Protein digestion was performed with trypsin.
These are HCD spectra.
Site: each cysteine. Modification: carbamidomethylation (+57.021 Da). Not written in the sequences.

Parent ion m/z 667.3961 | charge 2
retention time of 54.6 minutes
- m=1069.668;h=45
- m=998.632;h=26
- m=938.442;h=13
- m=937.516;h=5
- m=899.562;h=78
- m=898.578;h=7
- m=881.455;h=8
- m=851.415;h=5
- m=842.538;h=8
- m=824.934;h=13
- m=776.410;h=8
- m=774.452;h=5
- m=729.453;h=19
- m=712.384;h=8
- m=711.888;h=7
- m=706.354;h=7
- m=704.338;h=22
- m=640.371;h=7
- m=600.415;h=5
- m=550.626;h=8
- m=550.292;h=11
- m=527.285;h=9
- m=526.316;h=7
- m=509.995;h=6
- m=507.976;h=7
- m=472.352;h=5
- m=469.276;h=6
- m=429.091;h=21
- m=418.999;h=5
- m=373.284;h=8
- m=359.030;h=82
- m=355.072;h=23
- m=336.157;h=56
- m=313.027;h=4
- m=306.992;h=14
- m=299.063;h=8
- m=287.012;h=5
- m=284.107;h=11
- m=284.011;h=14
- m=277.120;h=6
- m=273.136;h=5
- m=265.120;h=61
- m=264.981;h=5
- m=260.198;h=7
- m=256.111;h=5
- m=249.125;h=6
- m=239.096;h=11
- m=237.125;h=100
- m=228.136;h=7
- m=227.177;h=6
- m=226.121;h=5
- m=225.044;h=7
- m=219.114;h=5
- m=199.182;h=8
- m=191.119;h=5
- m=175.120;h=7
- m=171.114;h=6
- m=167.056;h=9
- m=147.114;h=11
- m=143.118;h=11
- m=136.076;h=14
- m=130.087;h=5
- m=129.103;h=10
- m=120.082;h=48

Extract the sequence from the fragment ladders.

The precursor sits at m/z 667.3961 with charge 2+, so the neutral mass is 1332.778 Da.

y ions read from the C-terminal end; the starting point is water plus a proton (19.018):
y1 147.114: +128.096 = K
y2 260.198: +113.084 = L/I
y3 373.284: +113.086 = L/I
y4 472.352: +99.068 = V
y5 600.415: +128.063 = Q
y6 729.453: +129.038 = maybe E
y7 842.538: +113.085 = L/I
y8 899.562: +57.024 = G
y9 998.632: +99.070 = V
y10 1069.668: +71.036 = A
Last y ion to MH+: 264.12 = perhaps T + Y (order unknown)

Reading the b ions from the N-terminus, with a proton (1.007) as the start:
b2 265.120: +264.113 = perhaps T + Y (order unknown)
b3 336.157: +71.037 = A

Together the steps give [gap 264.113]AVGL[gap 129.038]QVLLK, with each open stretch written as its mass. Mass does not tell L from I, so L stands for either.

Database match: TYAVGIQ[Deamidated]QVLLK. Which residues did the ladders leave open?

Gap 264.113 -> TY (264.111)
Gap 129.038 -> Q[Deamidated] (129.043)
Calculated mass 1332.765 Da; observed 1332.778 Da.

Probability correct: 0.90
Alternative assignments: TYAVGIQQ[Deamidated]VLLK (0.10)
Fragment annotation, assuming the first:
129.103 → y1-18
130.087 → y1-17
136.076 → Y immonium
143.118 → internal AV-28
147.114 → y1
171.114 → internal AV
199.182 → internal LL-28
227.177 → internal LL
228.136 → internal QV
237.125 → a2
260.198 → y2
265.120 → b2
336.157 → b3
373.284 → y3
472.352 → y4
600.415 → y5
729.453 → y6
842.538 → y7
899.562 → y8
998.632 → y9
1069.668 → y10